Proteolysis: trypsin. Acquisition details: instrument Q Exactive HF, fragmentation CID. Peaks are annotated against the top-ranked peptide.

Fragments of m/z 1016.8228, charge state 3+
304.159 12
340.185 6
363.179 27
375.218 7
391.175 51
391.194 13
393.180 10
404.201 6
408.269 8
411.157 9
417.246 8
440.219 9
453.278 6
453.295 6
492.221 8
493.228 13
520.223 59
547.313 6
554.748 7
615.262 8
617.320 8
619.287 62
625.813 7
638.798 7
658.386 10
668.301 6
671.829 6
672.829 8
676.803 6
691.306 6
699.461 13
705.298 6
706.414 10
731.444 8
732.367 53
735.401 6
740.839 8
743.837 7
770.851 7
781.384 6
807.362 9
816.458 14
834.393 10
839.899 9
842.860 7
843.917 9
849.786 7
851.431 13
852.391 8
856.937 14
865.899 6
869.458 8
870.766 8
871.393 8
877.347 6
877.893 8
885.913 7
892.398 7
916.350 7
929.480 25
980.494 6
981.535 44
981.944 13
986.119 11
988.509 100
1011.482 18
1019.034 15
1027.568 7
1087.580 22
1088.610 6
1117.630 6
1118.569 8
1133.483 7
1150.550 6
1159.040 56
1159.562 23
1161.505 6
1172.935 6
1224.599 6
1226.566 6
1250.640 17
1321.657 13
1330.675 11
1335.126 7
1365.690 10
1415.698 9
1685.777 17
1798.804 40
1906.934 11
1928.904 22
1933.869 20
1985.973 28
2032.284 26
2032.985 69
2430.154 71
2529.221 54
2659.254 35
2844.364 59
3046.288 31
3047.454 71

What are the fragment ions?
y2 at 304.159, y3 at 417.246, y5 at 658.386, y7 at 816.458, y9 at 988.509, y10 at 1087.580, y11 at 1250.640, y11(2+) at 625.813, y16(2+) at 839.899, y19 at 1985.973, y22(2+) at 1159.040, y23 at 2430.154, y24 at 2529.221, y26 at 2844.364, b2 at 391.175, b3 at 520.223, b4 at 619.287, b5 at 732.367, b13(2+) at 807.362, b15(2+) at 871.393, b16 at 1798.804, y11-17(2+) at 617.320, a2 at 363.179, a3 at 492.221

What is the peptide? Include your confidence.
(+57.02)-FWEVISDEHGIDQAGGYVGDSALQLER
Confidence: fairly confident

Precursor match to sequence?
The theoretical value, m/z 1016.8160, yields a relative error of +6.7 ppm.

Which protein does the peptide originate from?
Tubulin beta-6 chain (Tubb6, Q922F4), residues 20 to 46.

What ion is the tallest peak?
The peak at m/z 988.509 belongs to y9, i.e. the last 9 residues (GDSALQLER), charge 1+.